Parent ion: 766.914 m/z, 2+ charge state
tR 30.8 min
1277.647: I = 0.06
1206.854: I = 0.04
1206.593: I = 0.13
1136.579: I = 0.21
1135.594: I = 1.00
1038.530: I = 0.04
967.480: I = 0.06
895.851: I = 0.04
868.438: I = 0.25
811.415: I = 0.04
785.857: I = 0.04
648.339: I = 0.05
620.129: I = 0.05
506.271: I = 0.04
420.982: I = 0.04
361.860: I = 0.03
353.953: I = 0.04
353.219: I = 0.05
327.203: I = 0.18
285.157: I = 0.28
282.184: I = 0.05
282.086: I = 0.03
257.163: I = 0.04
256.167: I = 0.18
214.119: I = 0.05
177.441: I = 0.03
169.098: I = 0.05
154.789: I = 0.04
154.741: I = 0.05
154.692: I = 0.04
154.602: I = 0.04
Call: AAIAAPAVGYAAPYAR
Estimated confidence: confident, 99%
Elemental formula: C71H109N19O19
Matched intensity: 59%
Stretches of unproven order: A1-I3, A7-V8, P13-R16
Ions assigned:
ion	m/z
y11	1135.594
y8	868.438
b4	327.203
b3	256.167
y13	1277.647
y6	648.339
internal IAAP	353.219
internal AP	169.098
y7	811.415
y4	506.271
y10	1038.530

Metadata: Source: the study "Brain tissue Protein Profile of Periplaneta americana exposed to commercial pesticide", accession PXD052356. The specimen is from Periplaneta americana. Experimental condition: material: brain tissue; treatment: commercial pesticide (Laxman Rekha). The peptides come from proteins digested with trypsin. Instrument: Q Exactive (fragmentation by HCD).